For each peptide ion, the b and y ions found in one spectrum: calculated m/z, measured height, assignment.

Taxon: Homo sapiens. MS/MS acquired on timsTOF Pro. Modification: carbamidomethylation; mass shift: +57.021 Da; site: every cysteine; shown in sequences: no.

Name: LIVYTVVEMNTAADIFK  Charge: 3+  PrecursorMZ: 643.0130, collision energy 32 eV
294.181 24 y2
407.265 57 y3
522.292 100 y4
593.329 11 y5
664.366 29 y6
689.423 46 b6
765.414 42 y7
879.457 60 y8
1010.498 49 y9

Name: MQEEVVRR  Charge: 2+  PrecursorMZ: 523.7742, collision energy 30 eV
260.106 98 b2
331.220 44 y2
389.149 40 b3
430.288 92 y3
518.192 73 b4
529.357 100 y4
617.260 44 b5
658.399 18 y5
787.442 81 y6
872.429 18 b7
915.501 35 y7

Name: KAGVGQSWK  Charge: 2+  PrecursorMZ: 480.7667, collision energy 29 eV
333.192 24 y2
356.229 29 b4
413.251 22 b5
420.224 43 y3
541.309 19 b6
548.283 9 y4
605.304 100 y5
628.341 46 b7
704.373 16 y6
761.394 57 y7
814.421 44 b8
832.431 38 y8

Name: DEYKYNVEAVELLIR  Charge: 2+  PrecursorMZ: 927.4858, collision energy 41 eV
288.203 14 y2
514.371 56 y4
536.235 100 b4
699.298 52 b5
742.482 33 y6
813.341 27 b6
813.519 28 y7
912.410 58 b7
942.562 64 y8
1155.673 30 y10

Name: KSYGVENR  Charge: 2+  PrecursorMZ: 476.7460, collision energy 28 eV
289.162 86 y2
379.198 43 b3
418.204 57 y3
517.273 44 y4
535.287 67 b5
574.294 70 y5
664.330 57 b6
737.358 100 y6
824.390 99 y7

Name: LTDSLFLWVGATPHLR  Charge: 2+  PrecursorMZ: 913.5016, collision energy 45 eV
330.166 23 b3
417.198 94 b4
425.262 22 y3
522.315 95 y4
530.282 56 b5
623.362 62 y5
677.350 100 b6
694.399 52 y6
751.421 67 y7
790.435 55 b7
850.489 61 y8
976.514 12 b8
1036.569 50 y9
1075.582 6 b9
1132.604 38 b10
1149.653 34 y10
1296.721 20 y11
1304.688 15 b12

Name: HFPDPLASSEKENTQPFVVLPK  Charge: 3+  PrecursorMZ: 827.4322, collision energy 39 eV
244.166 35 y2
285.135 93 b2
357.250 46 y3
389.698 24 b7++
456.318 66 y4
497.214 33 b4
700.401 42 y12++
777.365 58 b14++
778.388 28 b7
799.508 79 y7
841.394 29 b15++
851.954 42 y15++
927.566 55 y8
963.455 45 b17++
992.541 61 y18++
1012.989 28 b18++
1028.614 25 y9
1062.523 82 b19++
1081.495 22 b10
1098.581 100 y20++
1119.066 64 b20++
1142.657 53 y10
1271.699 22 y11

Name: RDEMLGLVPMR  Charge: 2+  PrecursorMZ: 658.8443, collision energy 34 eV
272.135 21 b2
401.178 100 b3
403.212 96 y3
502.281 21 y4
532.218 21 b4
615.365 77 y5
672.386 54 y6
702.324 46 b6
785.470 11 y7
815.408 33 b7
914.476 22 b8
916.511 44 y8
1045.553 44 y9
1142.570 31 b10
1160.580 27 y10

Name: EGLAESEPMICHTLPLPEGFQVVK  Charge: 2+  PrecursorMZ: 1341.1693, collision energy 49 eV
473.308 15 y4
587.267 62 b6
620.377 15 y5
677.398 68 y6
716.310 100 b7
903.493 42 y8
1057.487 68 b10
1113.630 35 y10

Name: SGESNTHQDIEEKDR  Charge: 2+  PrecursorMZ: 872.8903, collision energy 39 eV
274.103 66 b3
418.241 54 y3
547.283 100 y4
576.226 74 b6
676.326 34 y5
713.285 64 b7
789.410 46 y6
841.344 13 b8
904.437 32 y7
956.370 33 b9
1032.496 29 y8
1069.454 29 b10
1169.555 55 y9
1270.602 71 y10